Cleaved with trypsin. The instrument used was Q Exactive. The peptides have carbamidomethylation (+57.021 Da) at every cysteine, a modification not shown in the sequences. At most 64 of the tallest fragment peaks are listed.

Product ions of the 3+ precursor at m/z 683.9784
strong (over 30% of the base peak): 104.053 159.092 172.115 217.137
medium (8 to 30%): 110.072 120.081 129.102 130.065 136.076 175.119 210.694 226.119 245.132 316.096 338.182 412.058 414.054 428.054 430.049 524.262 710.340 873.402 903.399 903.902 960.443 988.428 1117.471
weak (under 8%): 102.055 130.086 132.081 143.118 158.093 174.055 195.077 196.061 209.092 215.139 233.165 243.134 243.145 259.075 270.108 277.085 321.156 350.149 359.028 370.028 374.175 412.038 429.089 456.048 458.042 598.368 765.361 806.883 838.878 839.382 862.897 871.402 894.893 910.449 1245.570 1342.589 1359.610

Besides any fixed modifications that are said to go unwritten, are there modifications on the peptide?
Yes, this peptide has oxidation on M4.

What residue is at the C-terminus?
R, that is, arginine.

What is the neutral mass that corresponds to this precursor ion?
2048.913 Da, calculated as (m/z − 1.00728) × 3.

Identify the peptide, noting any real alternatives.
- MLEM(+15.99)GLNKEDYWWYR	almost certain, 99%

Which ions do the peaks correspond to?
a2 at 217.137 | imm M at 104.053 | imm W at 159.092 | imm Y at 136.076 | y1 at 175.119 | y3 at 524.262 | y5 at 873.402 | b2 at 245.132 | y13^2+ isotope at 903.902 | y6 at 988.428 | y4 at 710.340 | y7 at 1117.471 | y2 at 338.182 | y13^2+ at 903.399 | y12^2+ isotope at 839.382 | y2-NH3 at 321.156 | y13-CH4SO^2+ at 871.402 | imm E at 102.055 | y13-NH3^2+ at 894.893 | b3 at 374.175 | int(EM(+15.99)-H2O) at 259.075 | y11^2+ at 765.361 | y9 at 1359.610 | y12^2+ at 838.878 | int(LE) at 243.134 | y8 at 1245.570 | y1-NH3 at 158.093 | int(EM(+15.99)) at 277.085 | int(LE-CO) at 215.139 | int(YW) at 350.149 | y9-NH3 at 1342.589 | int(NK) at 243.145 | y12-CH4SO^2+ at 806.883

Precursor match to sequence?
The error is +0.4 ppm, given a calculated m/z of 683.9781.

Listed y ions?
y1, y2, y3, y4, y5, y6, y7, y8, y9, y11, y12 and y13.

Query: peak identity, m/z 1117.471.
That peak, m/z 1117.471, is y7: the last 7 residues (EDYWWYR), charge 1+.